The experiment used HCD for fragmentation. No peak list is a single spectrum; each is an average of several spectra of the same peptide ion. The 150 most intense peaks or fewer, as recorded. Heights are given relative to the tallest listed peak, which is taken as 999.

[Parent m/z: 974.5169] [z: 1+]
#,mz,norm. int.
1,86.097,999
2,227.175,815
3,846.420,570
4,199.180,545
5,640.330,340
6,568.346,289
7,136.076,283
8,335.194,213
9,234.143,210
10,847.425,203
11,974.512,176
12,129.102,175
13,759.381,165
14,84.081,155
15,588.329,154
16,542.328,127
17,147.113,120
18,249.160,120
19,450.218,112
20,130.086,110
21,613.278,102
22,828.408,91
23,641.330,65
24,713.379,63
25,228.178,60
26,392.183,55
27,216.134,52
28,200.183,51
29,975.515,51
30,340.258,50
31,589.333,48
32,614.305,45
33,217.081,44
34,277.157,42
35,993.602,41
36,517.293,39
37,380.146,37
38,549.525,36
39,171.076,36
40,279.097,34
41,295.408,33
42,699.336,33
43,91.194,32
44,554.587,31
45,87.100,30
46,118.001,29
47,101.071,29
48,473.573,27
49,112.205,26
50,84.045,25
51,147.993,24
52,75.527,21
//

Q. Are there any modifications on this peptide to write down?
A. Yes. Modification list: a sodium ion in place of a proton on I3.

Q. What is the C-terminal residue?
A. Lysine, K.

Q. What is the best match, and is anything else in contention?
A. LLIYDTSK with a sodium ion in place of a proton (+21.982 Da); the site is not settled (prob. 0.99)

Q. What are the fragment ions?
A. 86.097 (Imm-L/I), 227.175 (b2), 199.180 (a2), 640.330 (b5), 136.076 (Imm-Y), 335.194 (y3), 234.143 (y2), 974.512 (precursor), 129.102 (y1-H2O), 84.081 (Imm-K-NH3), 147.113 (y1), 249.160 (LI(na) internal), 450.218 (y4), 613.278 (y5), 828.408 (b7), 641.330 (b5+i), 228.178 (b2+i), 216.134 (y2-H2O), 200.183 (a2+i), 975.515 (precursor+i), 217.081 (DT internal), 380.146 (YDT internal), 279.097 (YD internal), 87.100 (Imm-L/I+i)